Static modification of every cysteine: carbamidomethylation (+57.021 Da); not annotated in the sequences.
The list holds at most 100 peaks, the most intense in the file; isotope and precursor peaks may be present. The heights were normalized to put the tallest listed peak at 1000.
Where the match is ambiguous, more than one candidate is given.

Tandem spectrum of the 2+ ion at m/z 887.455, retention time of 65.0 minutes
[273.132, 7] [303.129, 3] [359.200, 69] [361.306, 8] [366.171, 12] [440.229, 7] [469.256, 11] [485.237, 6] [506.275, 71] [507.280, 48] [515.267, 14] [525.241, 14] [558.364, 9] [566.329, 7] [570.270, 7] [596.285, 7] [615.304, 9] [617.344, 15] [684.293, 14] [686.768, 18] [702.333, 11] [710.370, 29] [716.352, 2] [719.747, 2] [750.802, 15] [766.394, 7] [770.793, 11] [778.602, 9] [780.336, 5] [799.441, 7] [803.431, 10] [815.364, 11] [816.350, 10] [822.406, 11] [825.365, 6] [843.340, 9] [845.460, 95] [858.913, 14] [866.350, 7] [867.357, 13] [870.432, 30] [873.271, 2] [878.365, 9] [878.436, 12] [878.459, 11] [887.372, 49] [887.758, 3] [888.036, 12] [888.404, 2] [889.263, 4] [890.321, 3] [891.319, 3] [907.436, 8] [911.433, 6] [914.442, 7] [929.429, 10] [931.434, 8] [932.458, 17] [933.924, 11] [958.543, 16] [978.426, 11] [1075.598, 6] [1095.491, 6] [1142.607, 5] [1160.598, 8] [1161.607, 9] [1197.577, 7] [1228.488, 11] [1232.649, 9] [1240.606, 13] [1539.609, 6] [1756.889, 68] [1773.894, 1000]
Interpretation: EINWASDIPNKFPSR (prob. 90%)
PTMs: none | Formula: C80H120N22O24 | Calculated mass: 1772.8846 Da | Bonds covered: 6 of 14 | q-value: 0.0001 | From protein: Metallophosphoesterase (Fjoh_4929, A5FA43) | Species: Flavobacterium johnsoniae | Precursor neutral mass: 1772.895 Da | Residues whose order the peaks leave open: E1-I2, N3-A5, S6-D7, P9-K11, P13-R15
Identified fragments: 359.200 y3+ | 506.275 y4+ | 507.280 y4+ 13C | 525.241 b4-H2O+ | 596.285 b5-H2O+ | 617.344 y5-NH3+ | 684.293 b6-NH3+ | 766.394 y13++ | 816.350 b7+ | 845.460 y7+ | 878.436 parent-H2O++ | 911.433 b8-H2O+ | 929.429 b8+ | 958.543 y8+ | 1142.607 y10-H2O+ | 1160.598 y10+ | 1161.607 y10+ 13C | 1773.894 parent+

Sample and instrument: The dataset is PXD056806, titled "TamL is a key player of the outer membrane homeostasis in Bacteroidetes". Species sampled: Flavobacterium johnsoniae. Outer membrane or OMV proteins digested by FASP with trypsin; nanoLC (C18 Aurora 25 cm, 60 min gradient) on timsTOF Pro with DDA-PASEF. Sample conditions: medium: CYE medium. Enzymatic digestion was performed using trypsin. Source instrument: timsTOF Pro.